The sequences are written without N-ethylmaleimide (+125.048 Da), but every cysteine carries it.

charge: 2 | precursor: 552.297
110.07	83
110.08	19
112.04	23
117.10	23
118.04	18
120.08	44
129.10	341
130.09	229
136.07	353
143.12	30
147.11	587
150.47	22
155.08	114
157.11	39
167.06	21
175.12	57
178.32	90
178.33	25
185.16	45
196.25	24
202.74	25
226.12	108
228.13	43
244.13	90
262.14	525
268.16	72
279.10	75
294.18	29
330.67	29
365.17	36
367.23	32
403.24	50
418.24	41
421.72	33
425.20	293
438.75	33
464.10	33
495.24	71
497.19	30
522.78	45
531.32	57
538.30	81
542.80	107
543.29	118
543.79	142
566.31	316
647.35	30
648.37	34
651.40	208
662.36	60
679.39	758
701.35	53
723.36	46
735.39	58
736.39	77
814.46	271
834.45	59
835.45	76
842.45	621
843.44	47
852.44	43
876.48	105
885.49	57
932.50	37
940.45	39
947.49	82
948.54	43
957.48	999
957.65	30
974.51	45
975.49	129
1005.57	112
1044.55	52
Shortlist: {"RFVYIYDK": 0.99}
Theoretical neutral mass: 1102.5811 Da
Stretches of unproven order: F2-V3
Ions assigned:
120.08	immonium F
129.10	y1-H2O
130.09	y1-NH3
136.07	immonium Y
147.11	y1
244.13	y2-H2O
262.14	y2
279.10	internal-YD
403.24	b3
425.20	y3
543.29	precursor-H2O²⁺
543.79	precursor-NH3²⁺
566.31	b4
651.40	a5
662.36	b5-NH3
679.39	b5
701.35	y5
814.46	a6
842.45	b6
940.45	b7-NH3
947.49	y7
957.48	b7

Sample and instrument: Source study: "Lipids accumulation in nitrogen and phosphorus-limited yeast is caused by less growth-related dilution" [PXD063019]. The study's record names Yarrowia lipolytica and Rhodotorula toruloides. Conditions of this sample: strain: IFO0880; material: cells; method: label-free data-dependent acquisition, Orbitrap Fusion Lumos. Enzyme used for proteolysis: trypsin. Fragment ions were generated by HCD.